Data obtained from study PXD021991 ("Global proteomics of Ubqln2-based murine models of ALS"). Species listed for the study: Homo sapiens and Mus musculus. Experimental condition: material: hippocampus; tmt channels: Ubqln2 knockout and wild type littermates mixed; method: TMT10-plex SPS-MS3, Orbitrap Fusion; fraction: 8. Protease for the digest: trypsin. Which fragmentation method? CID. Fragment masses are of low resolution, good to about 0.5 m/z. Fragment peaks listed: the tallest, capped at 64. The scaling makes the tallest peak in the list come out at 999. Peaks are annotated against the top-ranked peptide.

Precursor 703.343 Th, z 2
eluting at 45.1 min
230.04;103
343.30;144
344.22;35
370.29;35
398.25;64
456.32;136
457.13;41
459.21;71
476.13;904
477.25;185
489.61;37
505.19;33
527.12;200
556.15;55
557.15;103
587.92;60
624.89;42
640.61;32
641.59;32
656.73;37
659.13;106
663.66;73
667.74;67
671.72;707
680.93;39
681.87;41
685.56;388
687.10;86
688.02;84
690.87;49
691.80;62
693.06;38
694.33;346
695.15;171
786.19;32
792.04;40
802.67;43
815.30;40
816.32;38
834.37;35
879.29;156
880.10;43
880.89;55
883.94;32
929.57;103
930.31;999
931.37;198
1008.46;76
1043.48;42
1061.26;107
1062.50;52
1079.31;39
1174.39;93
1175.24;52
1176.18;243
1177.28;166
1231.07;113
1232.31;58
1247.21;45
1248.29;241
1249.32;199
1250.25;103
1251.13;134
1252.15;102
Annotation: y4 = 476.13 | y7 = 879.29 | y9 = 1079.31 | b2 = 398.25 | b3 = 527.12 | b4 = 687.10 | b5 = 815.30 | b6 = 930.31 | b7 = 1061.26 | b8 = 1174.39 | a4 = 659.13 | prec-H2O++ = 694.33 | y4 isotope = 477.25 | y7 isotope = 880.10 | b6 isotope = 931.37 | b8 isotope = 1175.24
Rank 1: [TMT6plex]-PAEC[Carbamidomethyl]QDMLGR, very high
Formula: C54[13C]4H97N16[15N]O19S2
Theoretical neutral mass: 1404.6693 Da
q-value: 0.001
Precursor neutral mass: 1404.671 Da